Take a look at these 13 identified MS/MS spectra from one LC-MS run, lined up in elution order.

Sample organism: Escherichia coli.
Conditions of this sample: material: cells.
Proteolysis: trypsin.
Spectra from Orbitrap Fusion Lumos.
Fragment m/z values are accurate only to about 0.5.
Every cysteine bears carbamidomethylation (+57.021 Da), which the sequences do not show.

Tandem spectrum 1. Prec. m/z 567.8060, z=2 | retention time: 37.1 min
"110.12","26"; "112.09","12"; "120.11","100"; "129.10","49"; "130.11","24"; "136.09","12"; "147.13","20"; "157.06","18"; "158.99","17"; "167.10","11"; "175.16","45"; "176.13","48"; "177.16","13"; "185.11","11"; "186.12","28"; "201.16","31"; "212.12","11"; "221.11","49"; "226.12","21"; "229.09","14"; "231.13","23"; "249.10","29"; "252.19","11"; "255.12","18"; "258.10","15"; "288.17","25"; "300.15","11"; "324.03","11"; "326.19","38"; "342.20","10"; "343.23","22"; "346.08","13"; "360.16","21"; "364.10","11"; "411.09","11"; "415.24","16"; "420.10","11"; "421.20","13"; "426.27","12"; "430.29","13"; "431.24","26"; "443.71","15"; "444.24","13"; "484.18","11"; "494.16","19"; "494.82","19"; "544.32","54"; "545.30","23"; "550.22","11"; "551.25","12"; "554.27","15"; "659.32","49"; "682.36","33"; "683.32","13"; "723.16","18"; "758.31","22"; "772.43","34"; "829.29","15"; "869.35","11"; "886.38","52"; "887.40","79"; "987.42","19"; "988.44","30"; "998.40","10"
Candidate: FTGFHRLEK
Probability: 0.99
Modifications: none; Calculated monoisotopic mass: 1133.5982 Da; Bonds covered: 6 of 8; Protein's organism: Escherichia coli; Neutral mass: 1133.597 Da
Peak annotations:
886.38 → y7
129.10 → y1-H2O
221.11 → a2
682.36 → y5
988.44 → b8
249.10 → b2
110.12 → H immonium
288.17 → b3-H2O
231.13 → b2-H2O
545.30 → y4
147.13 → y1
987.42 → y8
415.24 → y6²⁺
443.71 → y7²⁺
829.29 → y6
258.10 → y2-H2O
683.32 → y5+i

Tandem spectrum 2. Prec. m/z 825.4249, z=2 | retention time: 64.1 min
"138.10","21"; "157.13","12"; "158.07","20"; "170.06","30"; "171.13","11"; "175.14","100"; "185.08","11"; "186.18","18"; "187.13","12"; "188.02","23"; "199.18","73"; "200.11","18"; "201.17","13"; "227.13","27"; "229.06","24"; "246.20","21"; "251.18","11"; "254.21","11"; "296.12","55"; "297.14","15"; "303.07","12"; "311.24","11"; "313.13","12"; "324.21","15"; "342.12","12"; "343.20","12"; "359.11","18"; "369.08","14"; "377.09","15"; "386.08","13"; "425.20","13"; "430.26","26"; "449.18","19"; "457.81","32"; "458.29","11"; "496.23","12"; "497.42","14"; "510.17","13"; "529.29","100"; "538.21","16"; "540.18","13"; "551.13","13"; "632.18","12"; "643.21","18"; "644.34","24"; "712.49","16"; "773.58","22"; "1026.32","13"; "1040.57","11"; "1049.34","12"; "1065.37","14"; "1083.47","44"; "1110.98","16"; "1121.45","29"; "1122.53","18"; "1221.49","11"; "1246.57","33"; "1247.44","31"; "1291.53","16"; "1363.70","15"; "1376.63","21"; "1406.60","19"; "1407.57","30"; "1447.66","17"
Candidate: LICYGENRDVAIAR
Probability: 0.99
Modifications: only the fixed ones; Calculated monoisotopic mass: 1648.8355 Da; Bonds covered: 8 of 13; Protein's organism: Escherichia coli; Neutral mass: 1648.835 Da
Peak annotations:
175.14 → y1
529.29 → y5
199.18 → a2
1083.47 → y10-NH3
1246.57 → y11-NH3
457.81 → y8²⁺
1247.44 → y11-NH3+i
1121.45 → b9
227.13 → b2
430.26 → y4
229.06 → y2-NH3
644.34 → y6
246.20 → y2
1376.63 → a12
158.07 → y1-NH3
1406.60 → y12-NH3
359.11 → y3 or a3
1122.53 → b9+i
1447.66 → a13
712.49 → y12²⁺
1291.53 → b11
369.08 → b3-H2O
157.13 → y1-H2O

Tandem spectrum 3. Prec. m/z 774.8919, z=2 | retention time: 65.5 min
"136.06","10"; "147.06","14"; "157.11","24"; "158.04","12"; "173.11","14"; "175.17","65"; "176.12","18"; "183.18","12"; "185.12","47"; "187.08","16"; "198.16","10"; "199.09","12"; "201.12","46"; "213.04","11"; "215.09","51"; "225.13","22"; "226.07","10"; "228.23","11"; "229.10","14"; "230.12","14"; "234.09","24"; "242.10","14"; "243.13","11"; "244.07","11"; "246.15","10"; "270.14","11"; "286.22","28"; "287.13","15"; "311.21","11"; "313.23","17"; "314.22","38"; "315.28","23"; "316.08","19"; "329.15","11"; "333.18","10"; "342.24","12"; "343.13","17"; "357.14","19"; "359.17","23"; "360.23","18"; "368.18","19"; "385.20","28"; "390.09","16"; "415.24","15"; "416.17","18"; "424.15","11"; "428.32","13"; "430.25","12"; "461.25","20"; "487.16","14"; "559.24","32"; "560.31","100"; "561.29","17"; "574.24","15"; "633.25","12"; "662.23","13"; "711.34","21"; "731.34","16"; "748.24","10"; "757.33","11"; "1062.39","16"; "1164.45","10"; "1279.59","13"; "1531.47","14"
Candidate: RIDYAEAENLAQR
Probability: 0.90
Modifications: none; Calculated monoisotopic mass: 1547.7692 Da; Bonds covered: 5 of 12; Protein's organism: Escherichia coli; Neutral mass: 1547.769 Da
Peak annotations:
175.17 → y1
286.22 → y2-NH3
385.20 → b3
157.11 → y1-H2O
357.14 → a3 or y3-NH3
368.18 → b3-NH3
731.34 → b6-NH3
1062.39 → b9
242.10 → a2
487.16 → y4
1279.59 → y11
270.14 → b2
748.24 → b6
1164.45 → y10
136.06 → Y immonium

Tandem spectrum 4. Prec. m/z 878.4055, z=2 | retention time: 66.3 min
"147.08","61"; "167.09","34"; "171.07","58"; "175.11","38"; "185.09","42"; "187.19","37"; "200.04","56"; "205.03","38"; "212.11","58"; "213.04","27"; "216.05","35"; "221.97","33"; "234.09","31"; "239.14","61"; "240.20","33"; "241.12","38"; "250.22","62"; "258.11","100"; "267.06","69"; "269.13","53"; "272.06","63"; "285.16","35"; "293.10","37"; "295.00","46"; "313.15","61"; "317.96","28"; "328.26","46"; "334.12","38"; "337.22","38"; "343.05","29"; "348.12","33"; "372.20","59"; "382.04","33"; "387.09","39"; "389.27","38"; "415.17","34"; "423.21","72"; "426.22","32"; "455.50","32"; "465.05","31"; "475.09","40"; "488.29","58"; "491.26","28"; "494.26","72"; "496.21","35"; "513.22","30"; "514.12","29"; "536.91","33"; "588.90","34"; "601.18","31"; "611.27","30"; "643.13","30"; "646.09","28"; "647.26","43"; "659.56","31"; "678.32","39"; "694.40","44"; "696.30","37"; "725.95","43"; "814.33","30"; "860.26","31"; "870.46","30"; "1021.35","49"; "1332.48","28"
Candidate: AKQSPNTMSDMAAFEK
Probability: 0.90
Modifications: none; Calculated monoisotopic mass: 1754.7968 Da; Bonds covered: 7 of 15; Protein's organism: Escherichia coli; Neutral mass: 1754.796 Da
Peak annotations:
423.21 → y3
494.26 → y4
147.08 → y1
200.04 → b2
328.26 → b3
696.30 → y6
415.17 → b4

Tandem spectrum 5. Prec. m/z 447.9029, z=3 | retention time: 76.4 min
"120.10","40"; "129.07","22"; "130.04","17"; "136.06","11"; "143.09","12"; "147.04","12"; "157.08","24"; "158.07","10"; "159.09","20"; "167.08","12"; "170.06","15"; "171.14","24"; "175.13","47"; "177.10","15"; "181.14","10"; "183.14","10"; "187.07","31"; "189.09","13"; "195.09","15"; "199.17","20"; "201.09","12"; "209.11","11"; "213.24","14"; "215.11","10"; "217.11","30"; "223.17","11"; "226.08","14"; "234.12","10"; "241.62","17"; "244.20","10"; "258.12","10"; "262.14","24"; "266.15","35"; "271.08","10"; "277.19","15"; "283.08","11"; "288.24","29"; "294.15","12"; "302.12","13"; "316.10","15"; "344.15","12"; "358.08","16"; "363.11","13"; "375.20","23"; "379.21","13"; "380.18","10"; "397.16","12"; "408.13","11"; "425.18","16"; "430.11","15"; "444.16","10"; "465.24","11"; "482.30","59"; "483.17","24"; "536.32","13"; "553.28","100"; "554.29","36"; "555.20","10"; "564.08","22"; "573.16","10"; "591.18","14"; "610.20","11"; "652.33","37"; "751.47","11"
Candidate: AADMDTAIKHIR
Probability: 0.98
Modifications: none; Calculated monoisotopic mass: 1340.6871 Da; Bonds covered: 6 of 11; Neutral mass: 1340.687 Da
Peak annotations:
553.28 → y4
175.13 → y1
554.29 → y4+i
288.24 → y2
425.18 → y3
143.09 → b2
258.12 → b3

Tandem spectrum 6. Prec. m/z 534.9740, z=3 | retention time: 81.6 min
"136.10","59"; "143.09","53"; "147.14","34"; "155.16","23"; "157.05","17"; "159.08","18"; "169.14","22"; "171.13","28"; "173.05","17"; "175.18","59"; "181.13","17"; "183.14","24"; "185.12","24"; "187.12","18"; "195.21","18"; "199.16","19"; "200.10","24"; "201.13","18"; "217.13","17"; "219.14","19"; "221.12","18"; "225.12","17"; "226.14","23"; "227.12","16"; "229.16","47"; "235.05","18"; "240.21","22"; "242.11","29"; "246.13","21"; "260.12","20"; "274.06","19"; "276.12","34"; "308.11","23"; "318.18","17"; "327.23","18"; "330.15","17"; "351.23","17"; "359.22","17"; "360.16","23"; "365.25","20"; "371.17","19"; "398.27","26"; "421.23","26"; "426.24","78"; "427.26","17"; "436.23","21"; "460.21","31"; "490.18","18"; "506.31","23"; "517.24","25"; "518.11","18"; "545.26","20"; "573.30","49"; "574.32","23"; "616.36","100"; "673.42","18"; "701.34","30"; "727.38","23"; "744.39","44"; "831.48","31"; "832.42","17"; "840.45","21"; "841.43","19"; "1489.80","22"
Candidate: RVAVFQASQGVTALR
Probability: 0.99
Modifications: none; Calculated monoisotopic mass: 1601.9002 Da; Bonds covered: 10 of 14; Neutral mass: 1601.900 Da
Peak annotations:
616.36 → y6
426.24 → b4
175.18 → y1
573.30 → b5
744.39 → y7
831.48 → y8
460.21 → y4
701.34 → b6
421.23 → b8-H2O²⁺
398.27 → a4
574.32 → b5+i
727.38 → y7-NH3
673.42 → a6
327.23 → b3
832.42 → y8+i
427.26 → b4+i
351.23 → b6²⁺
157.05 → y1-H2O
359.22 → y3

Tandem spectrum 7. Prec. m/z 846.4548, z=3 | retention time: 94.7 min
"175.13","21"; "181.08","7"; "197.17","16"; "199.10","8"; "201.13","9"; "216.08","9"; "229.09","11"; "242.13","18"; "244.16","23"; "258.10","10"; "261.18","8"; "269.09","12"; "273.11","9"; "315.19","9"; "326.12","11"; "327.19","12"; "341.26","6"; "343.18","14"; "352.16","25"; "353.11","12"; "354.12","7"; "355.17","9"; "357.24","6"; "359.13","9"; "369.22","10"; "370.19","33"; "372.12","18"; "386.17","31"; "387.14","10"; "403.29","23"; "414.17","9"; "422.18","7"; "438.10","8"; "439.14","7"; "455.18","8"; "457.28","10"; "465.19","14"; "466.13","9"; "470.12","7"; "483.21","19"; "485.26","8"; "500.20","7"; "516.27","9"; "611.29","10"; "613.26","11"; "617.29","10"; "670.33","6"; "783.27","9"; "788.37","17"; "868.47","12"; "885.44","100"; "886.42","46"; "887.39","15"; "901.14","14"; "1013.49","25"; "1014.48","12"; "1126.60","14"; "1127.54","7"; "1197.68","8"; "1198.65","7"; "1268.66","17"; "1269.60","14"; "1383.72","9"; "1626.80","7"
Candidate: GLKAGDQIQSGVDAAIKPGNTLPMR
Probability: 0.99
Modifications: none; Calculated monoisotopic mass: 2536.3432 Da; Bonds covered: 16 of 24; Protein's organism: Escherichia coli; Neutral mass: 2536.343 Da
Peak annotations:
885.44 → y8
886.42 → y8+i
370.19 → b4
386.17 → y3-NH3
352.16 → b4-H2O
1013.49 → y9
403.29 → y3
175.13 → y1
788.37 → y7
1268.66 → y12
1126.60 → y10
1014.48 → y9+i
868.47 → y8-NH3
387.14 → y3-NH3+i
617.29 → y5
516.27 → y4
1383.72 → y13
783.27 → b8
1197.68 → y11
1127.54 → y10+i
500.20 → b10²⁺
1626.80 → y16
670.33 → b7

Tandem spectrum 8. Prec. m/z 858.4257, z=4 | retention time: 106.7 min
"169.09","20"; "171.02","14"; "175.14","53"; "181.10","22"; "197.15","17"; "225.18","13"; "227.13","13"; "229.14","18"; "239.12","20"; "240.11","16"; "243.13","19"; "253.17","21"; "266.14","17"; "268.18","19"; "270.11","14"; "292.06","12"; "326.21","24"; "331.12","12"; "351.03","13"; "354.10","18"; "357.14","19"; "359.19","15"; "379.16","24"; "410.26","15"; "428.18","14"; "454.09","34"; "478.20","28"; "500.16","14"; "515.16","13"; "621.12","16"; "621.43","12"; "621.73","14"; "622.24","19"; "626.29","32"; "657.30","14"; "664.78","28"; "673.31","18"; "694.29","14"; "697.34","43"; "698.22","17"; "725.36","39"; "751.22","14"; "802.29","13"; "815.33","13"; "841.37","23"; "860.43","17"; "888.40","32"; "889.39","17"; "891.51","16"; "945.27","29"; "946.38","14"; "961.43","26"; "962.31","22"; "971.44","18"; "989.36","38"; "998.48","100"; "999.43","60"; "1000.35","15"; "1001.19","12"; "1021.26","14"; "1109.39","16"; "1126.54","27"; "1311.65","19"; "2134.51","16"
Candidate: (-17.03)-QRQVMVYTHDSIGLGEDGPTHQPVEQVASLR
Probability: 0.90
Modifications: cyclisation to pyroglutamate on the N-terminus; Calculated monoisotopic mass: 3429.6736 Da; Bonds covered: 12 of 30; Protein's organism: Escherichia coli; Neutral mass: 3429.674 Da
Peak annotations:
998.48 → y9
999.43 → y9+i
175.14 → y1
697.34 → a6
725.36 → b6
989.36 → b8
626.29 → b5
888.40 → b7
478.20 → b4-NH3
664.78 → b11²⁺
1126.54 → b9 or y10
961.43 → a8
379.16 → b3-NH3
357.14 → y3-H2O
268.18 → b2
971.44 → b8-H2O
673.31 → y6
860.43 → a7
889.39 → b7+i
621.12 → b10²⁺
657.30 → b18³⁺
270.11 → y2-H2O
428.18 → y4-H2O
802.29 → y7

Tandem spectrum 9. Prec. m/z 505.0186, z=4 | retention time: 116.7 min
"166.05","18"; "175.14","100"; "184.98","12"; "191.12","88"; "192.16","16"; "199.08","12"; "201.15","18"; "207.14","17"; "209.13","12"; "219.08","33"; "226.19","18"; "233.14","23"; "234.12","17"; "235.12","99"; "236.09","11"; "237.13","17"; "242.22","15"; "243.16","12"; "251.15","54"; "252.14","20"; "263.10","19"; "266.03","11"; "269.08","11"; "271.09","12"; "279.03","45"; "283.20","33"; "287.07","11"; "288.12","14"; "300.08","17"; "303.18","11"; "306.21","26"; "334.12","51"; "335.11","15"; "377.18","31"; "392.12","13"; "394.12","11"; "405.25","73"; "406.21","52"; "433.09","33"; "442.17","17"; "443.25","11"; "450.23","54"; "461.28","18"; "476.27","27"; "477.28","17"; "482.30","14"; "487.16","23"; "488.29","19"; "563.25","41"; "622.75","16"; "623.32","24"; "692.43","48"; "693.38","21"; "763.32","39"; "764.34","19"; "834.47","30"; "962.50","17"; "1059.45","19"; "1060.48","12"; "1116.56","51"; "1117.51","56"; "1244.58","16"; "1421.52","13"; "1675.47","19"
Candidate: AFYDYLKGPQAAEIFKR
Probability: 0.99
Modifications: none; Calculated monoisotopic mass: 2016.0469 Da; Bonds covered: 12 of 16; Protein's organism: Escherichia coli; Neutral mass: 2016.045 Da
Peak annotations:
175.14 → y1
191.12 → a2
450.23 → y3
1116.56 → y10
692.43 → y5
563.25 → y4
763.32 → y6
219.08 → b2
834.47 → y7
623.32 → y11²⁺
693.38 → y5+i
1059.45 → y9
764.34 → y6+i
201.15 → b2-H2O
962.50 → y8
1244.58 → y11
1060.48 → y9+i
303.18 → y2

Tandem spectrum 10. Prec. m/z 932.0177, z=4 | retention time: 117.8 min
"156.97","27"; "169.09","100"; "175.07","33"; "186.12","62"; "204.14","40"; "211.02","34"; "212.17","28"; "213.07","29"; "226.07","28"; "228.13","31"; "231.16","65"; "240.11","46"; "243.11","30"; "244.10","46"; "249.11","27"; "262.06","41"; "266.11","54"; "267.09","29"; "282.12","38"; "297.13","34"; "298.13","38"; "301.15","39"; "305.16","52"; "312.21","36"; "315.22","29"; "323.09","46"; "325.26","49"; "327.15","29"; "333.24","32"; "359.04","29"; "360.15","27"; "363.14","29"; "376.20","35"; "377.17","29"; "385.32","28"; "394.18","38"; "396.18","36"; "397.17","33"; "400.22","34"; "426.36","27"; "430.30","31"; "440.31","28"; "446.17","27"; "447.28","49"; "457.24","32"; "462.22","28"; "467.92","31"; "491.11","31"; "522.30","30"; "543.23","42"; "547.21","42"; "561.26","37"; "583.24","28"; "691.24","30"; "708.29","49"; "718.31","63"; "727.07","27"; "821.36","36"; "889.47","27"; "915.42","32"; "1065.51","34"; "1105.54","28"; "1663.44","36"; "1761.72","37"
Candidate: KHQKPVPALNQPGGIVEKEAAIQVSNVAIFNAATGK
Probability: 0.90
Modifications: none; Calculated monoisotopic mass: 3724.0424 Da; Bonds covered: 13 of 35; Protein's organism: Escherichia coli; Neutral mass: 3724.042 Da
Peak annotations:
718.31 → b6
186.12 → y2-H2O
266.11 → b2
305.16 → y3
708.29 → y7
447.28 → y5
204.14 → y2
394.18 → b3
561.26 → y6
1761.72 → b34²⁺
821.36 → y8
376.20 → y4
522.30 → b4
1105.54 → y11
727.07 → b14²⁺
249.11 → b2-NH3

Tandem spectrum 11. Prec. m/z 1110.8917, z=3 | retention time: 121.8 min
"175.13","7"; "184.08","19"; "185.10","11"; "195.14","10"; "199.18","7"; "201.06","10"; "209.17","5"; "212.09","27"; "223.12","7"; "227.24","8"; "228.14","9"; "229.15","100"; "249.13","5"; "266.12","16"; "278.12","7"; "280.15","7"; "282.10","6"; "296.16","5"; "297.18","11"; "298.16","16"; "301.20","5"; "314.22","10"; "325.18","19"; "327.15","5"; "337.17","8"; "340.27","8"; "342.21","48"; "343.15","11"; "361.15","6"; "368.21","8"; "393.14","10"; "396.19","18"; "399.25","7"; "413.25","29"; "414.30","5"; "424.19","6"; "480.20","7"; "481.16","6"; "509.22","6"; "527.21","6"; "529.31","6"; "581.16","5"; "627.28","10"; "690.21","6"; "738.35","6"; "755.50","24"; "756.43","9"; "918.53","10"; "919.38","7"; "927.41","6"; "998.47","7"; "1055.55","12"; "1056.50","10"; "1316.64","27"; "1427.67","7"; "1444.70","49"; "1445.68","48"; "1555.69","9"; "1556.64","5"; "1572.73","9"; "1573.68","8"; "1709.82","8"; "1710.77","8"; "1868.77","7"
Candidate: NNIAIITSYNDMLSAHQPYEHYPEIIRK
Probability: 0.90
Modifications: none; Calculated monoisotopic mass: 3329.6503 Da; Bonds covered: 10 of 27; Protein's organism: Escherichia coli; Neutral mass: 3329.653 Da
Peak annotations:
229.15 → b2
1444.70 → y11
1445.68 → y11+i
342.21 → b3
413.25 → b4
212.09 → b2-NH3
755.50 → y6
325.18 → b3-NH3
396.19 → b4-NH3
1055.55 → y8
918.53 → y7
314.22 → a3
201.06 → a2
756.43 → y6+i
1572.73 → y12
1710.77 → y13+i
1709.82 → y13
1573.68 → y12+i
399.25 → y3-NH3
919.38 → y7+i
1427.67 → y11-NH3
529.31 → y4
509.22 → b5-NH3
414.30 → b4+i

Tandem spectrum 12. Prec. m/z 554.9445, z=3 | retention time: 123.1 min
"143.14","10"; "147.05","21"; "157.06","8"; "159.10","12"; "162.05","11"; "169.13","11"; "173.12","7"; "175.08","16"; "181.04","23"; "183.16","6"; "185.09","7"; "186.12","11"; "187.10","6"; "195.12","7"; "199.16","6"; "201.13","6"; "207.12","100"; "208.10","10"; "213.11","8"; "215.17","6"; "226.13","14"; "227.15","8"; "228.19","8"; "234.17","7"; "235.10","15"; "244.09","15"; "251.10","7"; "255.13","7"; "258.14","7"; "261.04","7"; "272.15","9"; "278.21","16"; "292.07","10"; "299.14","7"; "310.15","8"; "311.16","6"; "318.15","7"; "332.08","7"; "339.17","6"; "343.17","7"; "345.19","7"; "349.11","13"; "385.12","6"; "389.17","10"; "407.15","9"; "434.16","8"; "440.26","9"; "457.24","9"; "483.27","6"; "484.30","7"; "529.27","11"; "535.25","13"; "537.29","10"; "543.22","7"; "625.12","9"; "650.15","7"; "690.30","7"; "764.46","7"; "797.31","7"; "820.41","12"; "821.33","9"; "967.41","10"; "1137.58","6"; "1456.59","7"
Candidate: SFYQGLFGLDKEMK
Probability: 0.99
Modifications: none; Calculated monoisotopic mass: 1661.8123 Da; Bonds covered: 10 of 13; Protein's organism: Escherichia coli; Neutral mass: 1661.812 Da
Peak annotations:
207.12 → a2
147.05 → y1
278.21 → y2
235.10 → b2
535.25 → y4
820.41 → y7
389.17 → y3-H2O
967.41 → y8
292.07 → b5²⁺
407.15 → y3
261.04 → y2-NH3
650.15 → y5
484.30 → y8²⁺
1137.58 → y10

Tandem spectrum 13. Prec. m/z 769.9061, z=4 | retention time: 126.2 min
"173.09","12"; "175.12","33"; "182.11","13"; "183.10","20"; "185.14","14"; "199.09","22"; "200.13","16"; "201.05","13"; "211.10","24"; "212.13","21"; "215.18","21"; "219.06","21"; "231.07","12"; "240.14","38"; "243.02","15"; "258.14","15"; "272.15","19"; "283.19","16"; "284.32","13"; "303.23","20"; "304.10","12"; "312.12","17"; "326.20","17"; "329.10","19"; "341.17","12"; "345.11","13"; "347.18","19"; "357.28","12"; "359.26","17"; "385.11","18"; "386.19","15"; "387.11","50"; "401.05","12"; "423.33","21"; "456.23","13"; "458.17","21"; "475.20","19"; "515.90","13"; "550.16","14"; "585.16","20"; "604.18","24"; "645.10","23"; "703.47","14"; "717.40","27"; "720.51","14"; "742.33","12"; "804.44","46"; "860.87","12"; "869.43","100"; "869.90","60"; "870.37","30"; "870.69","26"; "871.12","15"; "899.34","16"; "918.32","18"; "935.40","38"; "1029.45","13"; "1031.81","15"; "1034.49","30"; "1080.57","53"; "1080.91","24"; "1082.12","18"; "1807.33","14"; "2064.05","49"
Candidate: QQFAQVTNPPIDPLREAHVMSLATSIGR
Probability: 0.90
Modifications: none; Calculated monoisotopic mass: 3075.5924 Da; Bonds covered: 10 of 27; Protein's organism: Escherichia coli; Neutral mass: 3075.595 Da
Peak annotations:
869.43 → y16²⁺
1080.57 → y20²⁺
387.11 → b3-NH3
804.44 → y8
240.14 → b2-NH3
935.40 → y9
175.12 → y1
1034.49 → y10
717.40 → y7
604.18 → y6
458.17 → b4-NH3
585.16 → b5-H2O
475.20 → b4
359.26 → y7²⁺
899.34 → b8-H2O
345.11 → y3
173.09 → y3²⁺